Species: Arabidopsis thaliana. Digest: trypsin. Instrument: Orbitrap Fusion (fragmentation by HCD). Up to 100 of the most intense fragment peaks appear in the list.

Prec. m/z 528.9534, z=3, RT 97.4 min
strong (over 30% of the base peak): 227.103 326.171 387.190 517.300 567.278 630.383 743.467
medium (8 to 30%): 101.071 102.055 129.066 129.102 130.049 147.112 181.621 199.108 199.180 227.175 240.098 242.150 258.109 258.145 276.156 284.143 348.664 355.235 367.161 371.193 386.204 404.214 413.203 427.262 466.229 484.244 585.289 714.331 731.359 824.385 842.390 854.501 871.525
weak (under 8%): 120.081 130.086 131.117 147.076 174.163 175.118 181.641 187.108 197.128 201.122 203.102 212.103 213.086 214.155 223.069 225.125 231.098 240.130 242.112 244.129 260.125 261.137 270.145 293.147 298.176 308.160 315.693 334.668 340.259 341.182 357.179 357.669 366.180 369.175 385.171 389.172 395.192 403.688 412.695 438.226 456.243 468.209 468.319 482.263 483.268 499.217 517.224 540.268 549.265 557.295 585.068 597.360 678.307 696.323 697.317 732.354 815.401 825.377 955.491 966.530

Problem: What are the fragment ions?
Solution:
* 147.112 = y1
* 276.156 = y2
* 404.214 = y3
* 517.300 = y4
* 630.383 = y5
* 315.693 = y5^2
* 743.467 = y6
* 871.525 = y7
* 227.103 = b2
* 326.171 = b3
* 413.203 = b4
* 484.244 = b5
* 585.289 = b6
* 714.331 = b7
* 842.390 = b8
* 129.102 = y1-H2O
* 130.086 = y1-NH3
* 258.145 = y2-H2O
* 386.204 = y3-H2O
* 387.190 = y3-NH3
* 854.501 = y7-NH3
* 427.262 = y7-H2O^2
* 308.160 = b3-H2O
* 395.192 = b4-H2O
* 466.229 = b5-H2O
* 567.278 = b6-H2O
* 696.323 = b7-H2O
* 824.385 = b8-H2O
* 199.108 = a2
* 298.176 = a3
* 456.243 = a5
* 557.295 = a6
* 187.108 = int VS
* 199.180 = int II-CO
* 203.102 = int TE-CO
* 213.086 = int TE-H2O
* 214.155 = int QI-CO
* 227.175 = int II
* 231.098 = int TE
* 240.098 = int EQ-H2O
* 242.112 = int SAT-H2O
* 242.150 = int QI
* 258.109 = int EQ
* 260.125 = int SAT
* 340.259 = int IIL
* 355.235 = int QII
* 371.193 = int EQI
* 468.319 = int QIIL
* 101.071 = immonium Q
* 102.055 = immonium E

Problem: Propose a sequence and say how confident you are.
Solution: PEVSATEQIILQEK (confidence 99%)

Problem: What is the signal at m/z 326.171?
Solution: m/z 326.171 = b3; the first 3 residues (PEV), charge 1+.

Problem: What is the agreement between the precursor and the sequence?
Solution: m/z calculated: 528.9542. Resulting error: -1.4 ppm.

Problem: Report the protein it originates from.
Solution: DEAD-box ATP-dependent RNA helicase 35 (RH35, Q9LU46), residues 66 to 79.

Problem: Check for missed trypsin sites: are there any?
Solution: No, none.